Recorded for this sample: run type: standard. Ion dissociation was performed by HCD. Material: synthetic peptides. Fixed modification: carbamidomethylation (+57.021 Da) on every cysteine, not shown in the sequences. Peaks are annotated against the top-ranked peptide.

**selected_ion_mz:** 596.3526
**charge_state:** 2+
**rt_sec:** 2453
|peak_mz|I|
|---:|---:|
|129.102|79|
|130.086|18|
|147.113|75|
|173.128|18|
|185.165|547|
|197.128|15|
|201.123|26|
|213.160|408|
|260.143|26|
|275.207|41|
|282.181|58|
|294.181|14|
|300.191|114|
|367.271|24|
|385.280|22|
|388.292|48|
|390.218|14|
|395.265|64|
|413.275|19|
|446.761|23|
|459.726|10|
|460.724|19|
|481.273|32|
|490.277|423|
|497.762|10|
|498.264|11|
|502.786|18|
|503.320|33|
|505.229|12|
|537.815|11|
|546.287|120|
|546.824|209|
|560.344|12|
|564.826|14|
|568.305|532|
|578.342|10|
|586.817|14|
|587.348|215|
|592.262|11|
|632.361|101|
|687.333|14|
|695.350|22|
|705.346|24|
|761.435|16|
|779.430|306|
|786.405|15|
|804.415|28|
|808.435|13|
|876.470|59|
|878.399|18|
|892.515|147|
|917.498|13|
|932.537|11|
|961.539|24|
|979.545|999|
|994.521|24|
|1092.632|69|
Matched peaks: 129.102 -> y1-H2O | 130.086 -> y1-NH3 | 147.113 -> y1 | 173.128 -> LS-CO internal | 185.165 -> a2 | 201.123 -> LS internal | 213.160 -> b2 | 275.207 -> y2 | 282.181 -> b3-H2O | 300.191 -> b3 | 385.280 -> a4 | 388.292 -> y3 | 390.218 -> y6²⁺ | 395.265 -> b4-H2O | 413.275 -> b4 | 446.761 -> y7²⁺ | 481.273 -> y8-H2O²⁺ | 490.277 -> y8²⁺ | 503.320 -> y4 | 505.229 -> LFED internal | 537.815 -> y9-H2O²⁺ | 546.824 -> y9²⁺ | 560.344 -> b5 | 587.348 -> p-H2O²⁺ | 632.361 -> y5 | 779.430 -> y6 | 786.405 -> b7-H2O | 804.415 -> b7 | 892.515 -> y7 | 917.498 -> b8 | 961.539 -> y8-H2O | 979.545 -> y8 | 1092.632 -> y9
Putative IDs: {"VLSLFEDIKK": "confident, 99%"}
Mods: none
Chemical formula: C56H94N12O16
Bond coverage: 9 of 9
Order not fixed by the main ion series: none